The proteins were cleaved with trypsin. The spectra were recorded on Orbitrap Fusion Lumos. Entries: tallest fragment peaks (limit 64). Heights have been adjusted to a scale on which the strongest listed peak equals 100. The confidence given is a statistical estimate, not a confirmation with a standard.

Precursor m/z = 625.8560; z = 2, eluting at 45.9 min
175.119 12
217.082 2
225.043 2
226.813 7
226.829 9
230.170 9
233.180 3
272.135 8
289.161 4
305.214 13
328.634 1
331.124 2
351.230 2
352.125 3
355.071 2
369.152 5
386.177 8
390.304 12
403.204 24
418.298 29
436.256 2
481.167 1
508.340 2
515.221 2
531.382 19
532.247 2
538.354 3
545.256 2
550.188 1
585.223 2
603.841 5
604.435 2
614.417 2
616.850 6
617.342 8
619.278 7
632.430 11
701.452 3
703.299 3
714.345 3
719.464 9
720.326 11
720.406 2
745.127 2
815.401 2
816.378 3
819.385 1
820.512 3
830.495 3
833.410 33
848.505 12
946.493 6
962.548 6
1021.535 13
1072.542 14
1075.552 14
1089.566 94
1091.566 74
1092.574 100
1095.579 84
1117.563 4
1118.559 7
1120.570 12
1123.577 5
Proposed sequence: [TMTpro]-ILTSENNR 0.99
Modifications: a TMTpro tag on the N-terminus; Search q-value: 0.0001; Residues the ladder does not order: none
Interpreted peaks:
175.119 y(1)
272.135 y(2)-NH3
289.161 y(2)
305.214 whole tag
331.124 int SEN
386.177 y(3)-NH3
390.304 a(1)
403.204 y(3)
418.298 b(1)
515.221 y(4)-NH3
531.382 b(2)
532.247 y(4)
604.435 a(3)
614.417 b(3)-H2O
616.850 precursor-H2O^2+
617.342 precursor-NH3^2+
619.278 y(5)
632.430 b(3)
701.452 b(4)-H2O
703.299 y(6)-NH3
719.464 b(4)
720.326 y(6)
815.401 y(7)-H2O
816.378 y(7)-NH3
820.512 a(5)
830.495 b(5)-H2O
833.410 y(7)
848.505 b(5)
962.548 b(6)